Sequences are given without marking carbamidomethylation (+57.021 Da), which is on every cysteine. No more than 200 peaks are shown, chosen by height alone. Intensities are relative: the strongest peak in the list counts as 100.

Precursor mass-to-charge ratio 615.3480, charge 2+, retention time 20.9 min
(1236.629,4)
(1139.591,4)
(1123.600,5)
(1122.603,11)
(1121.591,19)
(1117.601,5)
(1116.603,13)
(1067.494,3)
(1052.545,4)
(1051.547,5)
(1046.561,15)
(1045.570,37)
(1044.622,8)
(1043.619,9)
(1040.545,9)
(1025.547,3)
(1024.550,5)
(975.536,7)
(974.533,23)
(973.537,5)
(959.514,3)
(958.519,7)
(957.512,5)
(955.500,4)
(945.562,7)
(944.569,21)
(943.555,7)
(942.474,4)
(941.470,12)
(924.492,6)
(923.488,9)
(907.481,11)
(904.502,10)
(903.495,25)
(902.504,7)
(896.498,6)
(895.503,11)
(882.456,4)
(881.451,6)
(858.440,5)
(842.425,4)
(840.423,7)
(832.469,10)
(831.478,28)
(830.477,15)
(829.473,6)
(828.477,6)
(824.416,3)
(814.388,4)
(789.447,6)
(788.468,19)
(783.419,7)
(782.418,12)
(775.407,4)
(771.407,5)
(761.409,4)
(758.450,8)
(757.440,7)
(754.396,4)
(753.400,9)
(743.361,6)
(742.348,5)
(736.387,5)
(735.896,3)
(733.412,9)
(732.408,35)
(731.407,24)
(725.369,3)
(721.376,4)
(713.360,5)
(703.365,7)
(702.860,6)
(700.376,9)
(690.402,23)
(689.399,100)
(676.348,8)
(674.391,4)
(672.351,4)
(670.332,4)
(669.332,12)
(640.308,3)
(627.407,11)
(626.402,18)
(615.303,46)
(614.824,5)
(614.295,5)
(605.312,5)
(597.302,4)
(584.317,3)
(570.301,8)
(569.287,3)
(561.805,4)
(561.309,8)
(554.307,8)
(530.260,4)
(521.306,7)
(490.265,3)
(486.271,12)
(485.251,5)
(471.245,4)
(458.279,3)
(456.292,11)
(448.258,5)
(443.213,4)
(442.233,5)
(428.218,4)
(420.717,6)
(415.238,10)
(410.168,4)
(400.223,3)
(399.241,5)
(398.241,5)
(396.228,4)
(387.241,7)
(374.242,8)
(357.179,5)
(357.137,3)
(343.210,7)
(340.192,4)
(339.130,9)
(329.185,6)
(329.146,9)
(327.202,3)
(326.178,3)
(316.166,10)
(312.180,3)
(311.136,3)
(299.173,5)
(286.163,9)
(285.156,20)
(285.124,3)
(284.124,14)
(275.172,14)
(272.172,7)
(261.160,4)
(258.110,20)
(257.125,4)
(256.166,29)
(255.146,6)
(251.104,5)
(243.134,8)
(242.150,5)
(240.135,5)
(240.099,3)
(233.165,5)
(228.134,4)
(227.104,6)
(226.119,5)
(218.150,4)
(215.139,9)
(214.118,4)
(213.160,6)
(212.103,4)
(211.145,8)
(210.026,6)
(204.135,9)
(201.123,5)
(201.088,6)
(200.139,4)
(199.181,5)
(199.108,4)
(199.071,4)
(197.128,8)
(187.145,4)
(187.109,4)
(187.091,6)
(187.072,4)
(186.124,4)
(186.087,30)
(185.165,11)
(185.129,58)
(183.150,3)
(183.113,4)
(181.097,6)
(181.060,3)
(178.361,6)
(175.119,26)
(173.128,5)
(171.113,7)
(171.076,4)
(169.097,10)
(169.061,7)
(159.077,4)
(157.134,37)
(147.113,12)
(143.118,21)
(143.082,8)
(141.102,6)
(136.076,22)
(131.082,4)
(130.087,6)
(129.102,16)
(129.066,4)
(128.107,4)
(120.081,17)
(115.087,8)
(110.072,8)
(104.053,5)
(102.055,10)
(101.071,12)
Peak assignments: 147.11 y(1) +K, 204.14 y(2) +G, 275.17 y(3) +A, 374.24 y(4) +V, 521.31 y(5) +F, 689.40 y(7) +PA, 788.47 y(8) +V, 903.50 y(9) +N(deam), 974.53 y(10) +A, 1045.57 y(11) +A, 1116.60 y(12) +A, 185.13 b(2) +IA, 256.17 b(3) +A, 327.20 b(4) +A, 442.23 b(5) +N(deam), 129.10 y(1)-18, 130.09 y(1)-17, 186.12 y(2)-18, 187.11 y(2)-17, 957.51 y(10)-17, 157.13 a(2), 214.12 int AAA, 228.13 int VAG, 258.11 int AAN(deam), 316.17 int PAF, 329.15 int AAAN(deam), 357.18 int AAN(deam)V, 415.24 int VPAF, 486.27 int PAFVA, 120.08 Imm-F, 690.40 y(7) isotope, 904.50 y(9) isotope, 975.54 y(10) isotope, 1117.60 y(12) isotope
Proposed sequence: IAAAN(deam)VPAFVAGK
Estimated confidence: 0.99
PTMs: deamidation on N5 | Chemical formula: C57H92N14O16 | Monoisotopic mass: 1228.6816 Da | Mass error: -0.1 ppm | Explained intensity: 32% | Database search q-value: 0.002 | Protein match: DNA-binding protein HU-alpha (hupA, Q9KV83) | Stretches of unproven order: P7-A8

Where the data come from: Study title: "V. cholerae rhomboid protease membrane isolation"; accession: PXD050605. The specimen is from Vibrio cholerae O1 biovar El Tor str. N16961. Experimental condition: strain: N16961; material: membrane fraction; fraction: gel band 10. Proteolysis was carried out with trypsin. Instrument | Orbitrap Fusion Lumos.